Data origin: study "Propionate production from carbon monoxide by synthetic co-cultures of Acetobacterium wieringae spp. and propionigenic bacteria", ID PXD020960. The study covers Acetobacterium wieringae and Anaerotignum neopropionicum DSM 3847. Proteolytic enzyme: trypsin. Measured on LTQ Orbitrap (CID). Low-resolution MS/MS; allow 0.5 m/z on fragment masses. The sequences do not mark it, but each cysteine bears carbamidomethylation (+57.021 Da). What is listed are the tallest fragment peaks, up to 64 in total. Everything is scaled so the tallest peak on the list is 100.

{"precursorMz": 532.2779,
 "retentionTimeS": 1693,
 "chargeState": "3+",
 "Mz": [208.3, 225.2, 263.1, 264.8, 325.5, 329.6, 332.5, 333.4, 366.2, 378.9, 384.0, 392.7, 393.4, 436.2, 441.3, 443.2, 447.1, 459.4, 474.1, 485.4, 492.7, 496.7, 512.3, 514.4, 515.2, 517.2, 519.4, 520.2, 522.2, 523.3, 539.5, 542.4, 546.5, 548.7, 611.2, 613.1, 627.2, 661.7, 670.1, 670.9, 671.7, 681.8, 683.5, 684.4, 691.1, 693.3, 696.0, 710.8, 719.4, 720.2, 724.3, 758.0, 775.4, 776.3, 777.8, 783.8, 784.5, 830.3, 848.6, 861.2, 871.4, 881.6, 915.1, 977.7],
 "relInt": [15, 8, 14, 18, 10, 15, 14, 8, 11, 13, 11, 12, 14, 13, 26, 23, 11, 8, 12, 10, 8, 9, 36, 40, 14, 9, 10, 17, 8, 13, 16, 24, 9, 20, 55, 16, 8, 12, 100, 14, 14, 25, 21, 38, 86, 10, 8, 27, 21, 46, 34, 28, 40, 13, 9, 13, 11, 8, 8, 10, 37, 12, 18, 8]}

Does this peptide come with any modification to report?
Yep: oxidation on M13 and oxidation on M14.

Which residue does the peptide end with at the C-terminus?
The residue is lysine (K).

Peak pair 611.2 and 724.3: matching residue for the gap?
The spacing of 113.1 matches leucine or isoleucine (L/I), whose residue mass is 113.1.

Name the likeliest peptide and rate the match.
TIQTGADAIIVAM(+15.99)M(+15.99)K [0.99]

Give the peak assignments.
b9^2 436.2 | y3 441.3 | b10^2 492.7 | y4 or y9^2 512.3 | b11^2 542.4 | y5 611.2 | y12^2 627.2 | y13^2 691.1 | y6 724.3 | b9 871.4

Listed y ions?
y3, y5, y6, y12 and y13.

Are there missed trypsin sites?
Missed sites: 0.